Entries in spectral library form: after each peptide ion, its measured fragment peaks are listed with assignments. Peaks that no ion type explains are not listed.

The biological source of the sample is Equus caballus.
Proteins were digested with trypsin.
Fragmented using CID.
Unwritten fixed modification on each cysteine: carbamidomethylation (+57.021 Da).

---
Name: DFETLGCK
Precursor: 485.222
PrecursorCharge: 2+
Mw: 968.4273
m_z: [86.096, 88.040, 120.079, 130.085, 147.113, 235.108, 249.126, 263.103, 277.118, 307.144, 364.164, 392.146, 418.700, 427.708, 475.179, 476.216, 476.714, 477.247, 493.189, 578.296, 588.265, 707.338]
abundance: [20.0, 3.9, 26.8, 8.0, 3.9, 67.3, 4.8, 100.0, 9.2, 6.7, 34.1, 13.9, 4.4, 4.5, 14.6, 3.4, 14.0, 12.3, 13.5, 26.6, 11.0, 63.4]
label: ["imm. L/I", "a1", "imm. F", "y1-17", "y1", "a2", "internal FE-28", "b2", "internal FE", "y2", "y3", "b3", "y7-18^2", "y7^2", "b4-18", "precursor-18^2", "precursor-17^2", "y4", "b4", "y5", "b5-18", "y6"]
Match probability: 99%